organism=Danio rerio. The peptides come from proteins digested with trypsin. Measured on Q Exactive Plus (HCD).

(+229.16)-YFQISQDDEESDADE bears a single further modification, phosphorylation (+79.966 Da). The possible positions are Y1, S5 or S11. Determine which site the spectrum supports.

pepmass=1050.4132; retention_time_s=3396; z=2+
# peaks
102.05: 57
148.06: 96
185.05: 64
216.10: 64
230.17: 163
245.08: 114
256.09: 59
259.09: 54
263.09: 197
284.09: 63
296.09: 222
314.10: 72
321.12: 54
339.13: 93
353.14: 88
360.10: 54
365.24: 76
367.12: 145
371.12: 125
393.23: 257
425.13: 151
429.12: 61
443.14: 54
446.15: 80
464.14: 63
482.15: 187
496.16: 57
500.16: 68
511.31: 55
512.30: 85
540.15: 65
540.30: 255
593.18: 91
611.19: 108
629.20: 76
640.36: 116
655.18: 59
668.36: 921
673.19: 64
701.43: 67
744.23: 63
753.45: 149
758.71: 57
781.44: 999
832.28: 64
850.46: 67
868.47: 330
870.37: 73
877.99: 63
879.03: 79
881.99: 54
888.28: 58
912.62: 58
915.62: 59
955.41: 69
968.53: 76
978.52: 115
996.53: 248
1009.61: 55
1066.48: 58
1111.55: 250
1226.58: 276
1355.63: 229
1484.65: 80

The modified site is S11, giving (+229.16)-YFQISQDDEES(+79.97)DADE. It is S11, and not S5, that fits b5+ at 868.47, b7+ at 1111.55 and b8+ at 1226.58. S11 fits b3+ at 668.36, b4+ at 781.44 and b5+ at 868.47; the alternative, Y1, fails to.

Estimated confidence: 99%
What each peak is:
102.05: imm(E)
148.06: y1+
216.10: int(SQ)
230.17: tag ion
245.08: y2-H2O+
259.09: int(EE)
263.09: y2+
360.10: int(DDE)
365.24: a1+
393.23: b1+
446.15: int(SQDD)
512.30: a2+
540.30: b2+
640.36: a3+
668.36: b3+
753.45: a4+
781.44: b4+
850.46: b5-H2O+
868.47: b5+
968.53: a6+
978.52: b6-H2O+
996.53: b6+
1111.55: b7+
1226.58: b8+
1355.63: b9+